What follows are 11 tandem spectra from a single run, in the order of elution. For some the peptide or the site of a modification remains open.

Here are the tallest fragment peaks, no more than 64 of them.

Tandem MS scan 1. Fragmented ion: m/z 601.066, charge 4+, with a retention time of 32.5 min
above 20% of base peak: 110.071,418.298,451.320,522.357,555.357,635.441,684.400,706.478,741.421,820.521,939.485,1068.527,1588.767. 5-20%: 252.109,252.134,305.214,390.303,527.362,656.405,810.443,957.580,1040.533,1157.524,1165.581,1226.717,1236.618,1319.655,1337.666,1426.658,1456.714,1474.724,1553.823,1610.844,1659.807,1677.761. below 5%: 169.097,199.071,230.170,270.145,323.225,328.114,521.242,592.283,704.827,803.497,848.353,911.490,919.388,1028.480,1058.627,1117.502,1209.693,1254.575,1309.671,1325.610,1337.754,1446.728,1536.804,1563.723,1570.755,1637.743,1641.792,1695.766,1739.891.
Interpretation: no confident match

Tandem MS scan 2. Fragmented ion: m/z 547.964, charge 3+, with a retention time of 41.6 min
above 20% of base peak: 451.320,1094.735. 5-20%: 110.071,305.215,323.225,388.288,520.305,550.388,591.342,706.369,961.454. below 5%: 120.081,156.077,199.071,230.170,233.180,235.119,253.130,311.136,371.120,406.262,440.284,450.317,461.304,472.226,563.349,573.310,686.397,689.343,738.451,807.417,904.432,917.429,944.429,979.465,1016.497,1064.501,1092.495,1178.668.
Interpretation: (+304.21)-TNADTD(-18.01)GMVK(+304.21)
Posterior probability: 80%
Close rivals: (+304.21)-TNADT(-18.01)DGMVK(+304.21) (10%)
The doubt is over which residue is modified.
Fragment annotation (best match):
- y1, 451.320
- y2, 550.388
- b4, 706.369
- cleaved tag, 305.215
- b7, 961.454
- b2, 520.305
- b3, 591.342
- b1, 406.262
- b6, 904.432
- a8, 1064.501
- b8, 1092.495
- a3, 563.349
- b7-NH3, 944.429
- b4-NH3, 689.343
- int(DTD(-18.01)G), 371.120
- b5, 807.417
- y4, 738.451

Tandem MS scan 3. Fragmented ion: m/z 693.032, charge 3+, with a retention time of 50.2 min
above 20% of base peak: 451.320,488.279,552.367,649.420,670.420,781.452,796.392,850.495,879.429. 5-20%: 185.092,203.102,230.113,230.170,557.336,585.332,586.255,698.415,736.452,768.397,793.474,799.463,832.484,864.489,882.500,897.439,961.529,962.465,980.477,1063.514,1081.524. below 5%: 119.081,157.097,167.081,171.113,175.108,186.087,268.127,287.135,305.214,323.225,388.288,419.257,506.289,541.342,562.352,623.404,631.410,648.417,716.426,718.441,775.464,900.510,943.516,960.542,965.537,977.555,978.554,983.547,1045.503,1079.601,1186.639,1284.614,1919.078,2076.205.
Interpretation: (+304.21)-GGS(+79.97)PLTTTQGGSPTK(+304.21)
Posterior probability: 98%
Fragment annotation:
- y3, 649.420
- b3-H3PO4, 488.279
- y6, 850.495
- b6-H2O, 879.429
- b5, 796.392
- y1, 451.320
- y2, 552.367
- b5-H3PO4, 698.415
- b6-H3PO4, 799.463
- b4-H3PO4, 585.332
- a5, 768.397
- y4, 736.452
- int(SP), 185.092
- y5, 793.474
- b6, 897.439
- b3, 586.255
- b7-H2O, 980.477
- y6-H2O, 832.484
- b8-H2O, 1081.524
- int(TQ), 230.113
- y7-NH3, 961.529
- int(TT), 203.102
- y7, 978.554
- cleaved tag, 305.214
- y4-H2O, 718.441
- b10, 1284.614
- y3-H2O, 631.410
- int(TT-CO), 175.108
- b2, 419.257
- b7-H3PO4, 900.510
- y7-H2O, 960.542
- y5-H2O, 775.464
- int(SP-CO), 157.097
- int(SP-H2O), 167.081
- int(QG), 186.087
- b10-H3PO4, 1186.639
- y8, 1079.601
- int(TQG), 287.135

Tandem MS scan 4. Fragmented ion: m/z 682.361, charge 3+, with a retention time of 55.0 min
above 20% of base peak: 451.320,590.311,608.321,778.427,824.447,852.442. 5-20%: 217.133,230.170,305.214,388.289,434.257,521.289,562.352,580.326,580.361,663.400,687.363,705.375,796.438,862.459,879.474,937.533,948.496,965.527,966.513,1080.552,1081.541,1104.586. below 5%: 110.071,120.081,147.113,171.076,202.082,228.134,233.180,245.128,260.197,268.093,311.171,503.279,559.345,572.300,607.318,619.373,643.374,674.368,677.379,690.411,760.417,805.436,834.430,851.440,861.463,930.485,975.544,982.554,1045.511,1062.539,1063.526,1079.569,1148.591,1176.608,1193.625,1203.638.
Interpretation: (+304.21)-ESSPFINSTDT(-18.01)EK(+304.21)
Posterior probability: 80%
Fragment annotation:
- b5, 852.442
- b3, 608.321
- b3-H2O, 590.311
- y1, 451.320
- a5, 824.447
- y4, 778.427
- y2, 580.361
- y5, 879.474
- b6, 965.527
- y6, 966.513
- b1, 434.257
- b2, 521.289
- b4-H2O, 687.363
- cleaved tag, 305.214
- y7, 1080.552
- y6-H2O, 948.496
- a6, 937.533
- b4, 705.375
- a3, 580.326
- y2-H2O, 562.352
- y3, 663.400
- int(PF-CO), 217.133
- y7-NH3, 1063.526
- int(PF), 245.128
- a4, 677.379
- int(IN), 228.134
- b7, 1079.569
- y5-H2O, 861.463
- b2-H2O, 503.279
- b5-H2O, 834.430
- y8-NH3, 1176.608
- int(NS), 202.082
- b7-NH3, 1062.539
- y4-H2O, 760.417
- y8, 1193.625
- imm F, 120.081
- b8-H2O, 1148.591

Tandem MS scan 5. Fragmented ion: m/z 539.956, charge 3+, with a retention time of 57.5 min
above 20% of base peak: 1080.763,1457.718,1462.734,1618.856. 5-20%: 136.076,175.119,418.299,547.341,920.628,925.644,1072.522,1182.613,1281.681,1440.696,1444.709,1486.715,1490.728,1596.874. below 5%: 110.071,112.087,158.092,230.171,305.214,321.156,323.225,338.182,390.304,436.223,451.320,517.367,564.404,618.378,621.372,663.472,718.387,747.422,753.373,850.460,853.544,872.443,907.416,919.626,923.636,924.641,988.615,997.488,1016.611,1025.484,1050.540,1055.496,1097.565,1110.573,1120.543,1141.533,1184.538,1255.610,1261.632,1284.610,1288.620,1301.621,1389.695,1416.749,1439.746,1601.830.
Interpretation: not identified

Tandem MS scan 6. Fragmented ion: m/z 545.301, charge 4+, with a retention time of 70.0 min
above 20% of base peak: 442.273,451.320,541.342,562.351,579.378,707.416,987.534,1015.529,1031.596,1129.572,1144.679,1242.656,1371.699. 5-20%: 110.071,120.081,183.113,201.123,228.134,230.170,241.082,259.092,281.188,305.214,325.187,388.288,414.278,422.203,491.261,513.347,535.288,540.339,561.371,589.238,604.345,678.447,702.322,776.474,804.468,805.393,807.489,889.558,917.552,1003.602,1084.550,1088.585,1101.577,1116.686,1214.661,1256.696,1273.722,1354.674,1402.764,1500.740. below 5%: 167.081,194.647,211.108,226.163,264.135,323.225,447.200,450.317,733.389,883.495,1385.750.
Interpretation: (+304.21)-HVPS(+79.97)PLNLEEVQK(+304.21)
Posterior probability: 98%
Fragment annotation:
- b2, 541.342
- b7, 1129.572
- y1, 451.320
- y2, 579.378
- b4-H3PO4, 707.416
- b7-H3PO4, 1031.596
- y2-NH3, 562.351
- b8, 1242.656
- b1, 442.273
- a6, 987.534
- b8-H3PO4, 1144.679
- b6, 1015.529
- b9, 1371.699
- b9-H3PO4, 1273.722
- a7, 1101.577
- cleaved tag, 305.214
- b5-H3PO4, 804.468
- y3, 678.447
- int(PS(+79.97)PLN), 589.238
- b6-H3PO4, 917.552
- a2, 513.347
- imm H, 110.071
- int(PLN), 325.187
- b10-H3PO4, 1402.764
- int(LN), 228.134
- a8, 1214.661
- b10, 1500.740
- int(PS(+79.97)PLNL), 702.322
- int(EE-H2O), 241.082
- y2-H2O, 561.371
- a1, 414.278
- b9-NH3, 1354.674
- int(EE), 259.092
- b4, 805.393
- y4, 807.489
- y1++, 226.163

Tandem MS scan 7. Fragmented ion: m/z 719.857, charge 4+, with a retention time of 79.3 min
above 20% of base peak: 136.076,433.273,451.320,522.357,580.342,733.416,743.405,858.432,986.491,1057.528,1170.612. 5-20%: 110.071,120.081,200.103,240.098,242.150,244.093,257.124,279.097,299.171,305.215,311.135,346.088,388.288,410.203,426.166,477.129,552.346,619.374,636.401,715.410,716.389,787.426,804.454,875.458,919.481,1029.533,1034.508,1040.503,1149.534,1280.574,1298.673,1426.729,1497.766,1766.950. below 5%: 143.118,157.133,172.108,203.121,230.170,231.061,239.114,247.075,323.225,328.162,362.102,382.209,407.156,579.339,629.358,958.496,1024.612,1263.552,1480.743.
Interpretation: (+304.21)-QFYDQALQQAVMDDDAN(-17.03)NAK(+304.21)
Posterior probability: 60%
Close rivals: (+304.21)-QFYDQALQQAVMDDDANN(-17.03)AK(+304.21) (15%)
The doubt is over which residue is modified.
Fragment annotation (best match):
- b6, 1057.528
- b2, 580.342
- b4, 858.432
- b3, 743.405
- y1, 451.320
- b5, 986.491
- imm Y, 136.076
- b1, 433.273
- b7, 1170.612
- y4, 733.416
- y2, 522.357
- y3-NH3, 619.374
- b10, 1497.766
- imm F, 120.081
- int(DQ), 244.093
- cleaved tag, 305.215
- y4-NH3, 716.389
- int(YD), 279.097
- y5, 804.454
- y8, 1149.534
- y9, 1280.574
- a3, 715.410
- b9, 1426.729
- int(QQ), 257.124
- int(LQ), 242.150
- int(MDDD), 477.129
- int(FYD), 426.166
- b6-NH3, 1040.503
- b8, 1298.673
- int(QA), 200.103
- y7, 1034.508
- y6, 919.481
- int(QAV), 299.171
- y5-NH3, 787.426
- int(DDD), 346.088
- a6, 1029.533
- y3, 636.401
- a2, 552.346
- int(DD), 231.061
- int(QQA), 328.162
- int(YDQ), 407.156
- int(MD), 247.075
- b10-NH3, 1480.743
- int(MDD), 362.102
- a5, 958.496
- y9-NH3, 1263.552
- int(QA-CO), 172.108

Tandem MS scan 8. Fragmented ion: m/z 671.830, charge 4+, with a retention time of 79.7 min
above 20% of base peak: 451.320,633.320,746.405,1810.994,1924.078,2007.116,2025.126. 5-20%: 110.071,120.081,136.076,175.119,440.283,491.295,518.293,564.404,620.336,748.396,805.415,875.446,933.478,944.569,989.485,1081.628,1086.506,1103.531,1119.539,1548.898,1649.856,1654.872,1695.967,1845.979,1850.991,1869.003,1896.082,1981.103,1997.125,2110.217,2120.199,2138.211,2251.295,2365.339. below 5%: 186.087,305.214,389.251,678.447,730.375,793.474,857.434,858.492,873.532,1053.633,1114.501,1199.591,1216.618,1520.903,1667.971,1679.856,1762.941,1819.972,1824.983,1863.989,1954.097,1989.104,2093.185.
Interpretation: (+304.21)-WEQGQADYMGADSFDNIK(+304.21) with an M+1 precursor
Posterior probability: 99%
Fragment annotation:
- y1, 451.320
- b2, 620.336
- b3, 748.396
- imm Y, 136.076
- imm F, 120.081
- b7, 1119.539
- b1, 491.295
- b4, 805.415
- y2, 564.404
- b5, 933.478
- y4, 793.474
- y3, 678.447
- cleaved tag, 305.214

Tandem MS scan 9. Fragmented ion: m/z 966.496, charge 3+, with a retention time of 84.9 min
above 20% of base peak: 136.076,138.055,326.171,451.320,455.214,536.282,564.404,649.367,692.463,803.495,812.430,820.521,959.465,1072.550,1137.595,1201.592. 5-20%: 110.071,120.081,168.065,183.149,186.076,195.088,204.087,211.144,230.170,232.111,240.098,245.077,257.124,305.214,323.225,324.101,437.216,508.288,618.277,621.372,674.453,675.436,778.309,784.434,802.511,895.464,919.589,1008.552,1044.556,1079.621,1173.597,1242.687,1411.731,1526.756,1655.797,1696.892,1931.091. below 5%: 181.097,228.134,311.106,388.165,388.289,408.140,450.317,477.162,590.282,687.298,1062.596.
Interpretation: HGLEVIYM(+15.99)IEPIDEYC(+57.02)VQQLK(+304.21)
Posterior probability: 99%
Fragment annotation:
- y1, 451.320
- b10, 1201.592
- y2, 564.404
- b8, 959.465
- b6, 649.367
- y3, 692.463
- y4, 820.521
- b7, 812.430
- b9, 1072.550
- b5, 536.282
- b10-CH4SO, 1137.595
- y4-NH3, 803.495
- imm Y, 136.076
- int(PID), 326.171
- int(EPID), 455.214
- y3-NH3, 675.436
- y5, 919.589
- y4-H2O, 802.511
- int(PI-CO), 183.149
- y6, 1079.621
- b8-CH4SO, 895.464
- imm H, 110.071
- b12, 1411.731
- b4, 437.216
- b14, 1655.797
- b13, 1526.756
- int(DE), 245.077
- b9-CH4SO, 1008.552
- int(PIDEY), 618.277
- cleaved tag, 305.214
- y3-H2O, 674.453
- a9, 1044.556
- a6, 621.372
- a5, 508.288
- a7, 784.434
- a10, 1173.597
- y11, 1696.892
- int(QQ), 257.124
- int(PIDEYC(+57.02)), 778.309
- int(PI), 211.144
- int(YC(+57.02)), 324.101
- y7, 1242.687
- b2, 195.088
- int(YM(+15.99)), 311.106
- y6-NH3, 1062.596
- int(C(+57.02)VQ), 388.165
- int(DEY), 408.140
- int(VQ), 228.134

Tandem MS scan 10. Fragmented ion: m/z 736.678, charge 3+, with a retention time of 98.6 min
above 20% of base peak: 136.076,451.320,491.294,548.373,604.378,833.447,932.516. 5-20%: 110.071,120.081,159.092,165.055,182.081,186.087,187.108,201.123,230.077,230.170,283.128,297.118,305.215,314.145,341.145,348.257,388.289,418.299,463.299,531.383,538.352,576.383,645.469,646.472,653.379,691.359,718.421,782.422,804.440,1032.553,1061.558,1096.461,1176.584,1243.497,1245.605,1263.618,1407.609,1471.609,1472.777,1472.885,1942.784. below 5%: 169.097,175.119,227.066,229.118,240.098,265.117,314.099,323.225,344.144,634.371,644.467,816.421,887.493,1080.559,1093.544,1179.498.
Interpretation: (+304.21)-WINDVEDSYGQQWTY
Posterior probability: 99%
Fragment annotation:
- b4, 833.447
- b1, 491.294
- imm Y, 136.076
- b2, 604.378
- b5, 932.516
- imm W, 159.092
- y1, 182.081
- b3, 718.421
- y2, 283.128
- b6, 1061.558
- cleaved tag, 305.215
- b8-H2O, 1245.605
- int(GQQ), 314.145
- b7, 1176.584
- a1, 463.299
- a2, 576.383
- int(ND), 230.077
- int(GQ), 186.087
- int(VE-CO), 201.123
- b8, 1263.618
- int(VE), 229.118
- int(DVE), 344.144
- b4-NH3, 816.421
- y2-H2O, 265.117

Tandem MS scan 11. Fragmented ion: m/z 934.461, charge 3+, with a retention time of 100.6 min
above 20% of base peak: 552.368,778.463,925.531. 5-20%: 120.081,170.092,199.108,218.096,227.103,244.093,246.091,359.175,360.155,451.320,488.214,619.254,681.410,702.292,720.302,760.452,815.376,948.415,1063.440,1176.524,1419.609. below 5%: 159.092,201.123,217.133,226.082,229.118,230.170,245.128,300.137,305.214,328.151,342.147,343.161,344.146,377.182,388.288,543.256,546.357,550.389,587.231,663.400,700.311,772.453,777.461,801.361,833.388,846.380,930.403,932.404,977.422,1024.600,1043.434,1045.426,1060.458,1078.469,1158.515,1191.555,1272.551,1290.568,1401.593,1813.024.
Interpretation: NMIPFDQMTIDDLNEVFPETK(+304.21)
Posterior probability: 99%
Fragment annotation:
- y4, 778.463
- y5, 925.531
- y2, 552.368
- b2, 246.091
- b3, 359.175
- y3, 681.410
- a2, 218.096
- y1, 451.320
- imm F, 120.081
- y4-H2O, 760.452
- int(PFDQ), 488.214
- int(PE), 227.103
- int(PFDQM), 619.254
- int(PE-CO), 199.108
- int(DQ), 244.093
- int(PFD), 360.155
- int(PFDQMT), 720.302
- y3-H2O, 663.400
- y6, 1024.600
- int(PF-CO), 217.133
- b9, 1078.469
- int(PF), 245.128
- b3-NH3, 342.147
- int(DLN), 343.161
- b8, 977.422
- int(IDD), 344.146
- cleaved tag, 305.214
- int(PET), 328.151
- b7, 846.380
- int(ID-CO), 201.123
- int(ID), 229.118
- b6-H2O, 700.311
- b10, 1191.555
- b9-H2O, 1060.458

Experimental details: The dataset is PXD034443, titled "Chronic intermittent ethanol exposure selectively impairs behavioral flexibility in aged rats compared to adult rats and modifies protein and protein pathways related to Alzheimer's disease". Sampled organism(s): Rattus norvegicus. Sample conditions: material: hippocampus; time: young adult (8 weeks old at start); tmt mix: ethanol gavage and water gavage rats; fraction: 19. Digestion of the proteins employed trypsin. What were the spectra measured on? Q Exactive HF.